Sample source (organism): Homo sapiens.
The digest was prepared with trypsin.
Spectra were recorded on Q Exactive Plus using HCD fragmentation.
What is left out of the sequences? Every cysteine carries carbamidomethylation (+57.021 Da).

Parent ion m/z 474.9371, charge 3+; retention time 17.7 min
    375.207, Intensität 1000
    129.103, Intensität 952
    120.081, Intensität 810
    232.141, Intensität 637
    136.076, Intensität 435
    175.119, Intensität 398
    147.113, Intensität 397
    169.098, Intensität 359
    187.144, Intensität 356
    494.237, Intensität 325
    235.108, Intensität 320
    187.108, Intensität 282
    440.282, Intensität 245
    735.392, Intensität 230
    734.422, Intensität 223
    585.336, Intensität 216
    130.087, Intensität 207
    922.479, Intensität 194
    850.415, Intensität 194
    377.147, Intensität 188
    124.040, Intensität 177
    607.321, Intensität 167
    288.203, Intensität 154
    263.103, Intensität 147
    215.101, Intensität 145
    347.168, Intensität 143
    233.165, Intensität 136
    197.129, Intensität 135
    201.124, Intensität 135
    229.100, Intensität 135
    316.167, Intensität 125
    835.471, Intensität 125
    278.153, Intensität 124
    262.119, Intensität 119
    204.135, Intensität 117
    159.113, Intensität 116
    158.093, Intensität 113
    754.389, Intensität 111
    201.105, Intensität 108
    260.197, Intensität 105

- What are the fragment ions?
  120.081 is immonium F | 158.093 is y(1)-17 | 175.119 is y(1) | 232.141 is y(2) | 316.167 is int. PAF | 347.168 is y(3) | 494.237 is y(4) | 607.321 is y(5) | 754.389 is y(6) | 922.479 is y(8)

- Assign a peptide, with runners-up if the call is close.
  #1 KMLKPAFIFDGR [high, 99%]

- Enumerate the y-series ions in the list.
  y1, y2, y3, y4, y5, y6 and y8.

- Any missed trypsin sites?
  1 missed, following K1.